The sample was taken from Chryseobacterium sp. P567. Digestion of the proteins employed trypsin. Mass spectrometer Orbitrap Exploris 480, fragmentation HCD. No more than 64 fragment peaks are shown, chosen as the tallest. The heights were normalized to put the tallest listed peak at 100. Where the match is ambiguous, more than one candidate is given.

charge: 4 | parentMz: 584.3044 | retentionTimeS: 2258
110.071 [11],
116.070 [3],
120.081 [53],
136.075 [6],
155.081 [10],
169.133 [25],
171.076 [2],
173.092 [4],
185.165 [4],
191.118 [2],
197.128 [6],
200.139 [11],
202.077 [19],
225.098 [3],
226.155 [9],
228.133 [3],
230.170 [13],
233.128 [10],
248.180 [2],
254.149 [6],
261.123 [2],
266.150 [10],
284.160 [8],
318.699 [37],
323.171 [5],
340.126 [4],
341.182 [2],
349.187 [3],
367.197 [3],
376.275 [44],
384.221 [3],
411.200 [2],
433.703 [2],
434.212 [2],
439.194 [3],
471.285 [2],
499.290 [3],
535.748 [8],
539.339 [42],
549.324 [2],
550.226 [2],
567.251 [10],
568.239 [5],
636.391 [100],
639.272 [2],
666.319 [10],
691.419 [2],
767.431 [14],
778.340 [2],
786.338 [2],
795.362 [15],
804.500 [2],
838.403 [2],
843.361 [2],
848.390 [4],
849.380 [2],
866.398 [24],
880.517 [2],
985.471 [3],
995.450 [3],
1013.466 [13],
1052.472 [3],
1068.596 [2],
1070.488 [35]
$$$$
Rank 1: NISHDVEAFGPVSTLMPYK[+229.1629] (99%)
PTMs: a TMT 6/10/11-plex tag on K19
Molecular formula: C103[13C]4H165N24[15N]O31S
Theoretical neutral mass: 2333.1929 Da
Precursor error: -1.9 ppm
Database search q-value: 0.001
Observed mass: 2333.188 Da
Peaks accounted for:
110.071,immonium H
120.081,immonium F
136.075,immonium Y
155.081,int(GP)
169.133,int(PV-28)
197.128,int(PV)
200.139,a(2)
225.098,int(SH)
228.133,b(2)
230.170,tag ion
233.128,int(PY-28)
254.149,int(GPV)
261.123,int(PY)
266.150,int(PVS-18)
284.160,int(PVS)
318.699,y(3)^2+
340.126,int(SHD)
341.182,int(GPVS)
376.275,y(1)
384.221,y(4)^2+
433.703,b(8)^2+
434.212,b(4)-18
439.194,int(SHDV)
535.748,b(10)^2+
539.339,y(2)
550.226,b(5)-17
567.251,b(5)
636.391,y(3)
666.319,b(6)
767.431,y(4)
778.340,b(7)-17
795.362,b(7)
838.403,a(8)
848.390,b(8)-18
849.380,b(8)-17
866.398,b(8)
880.517,y(5)
985.471,a(9)
995.450,b(9)-18
1013.466,b(9)
1052.472,b(10)-18
1068.596,y(7)
1070.488,b(10)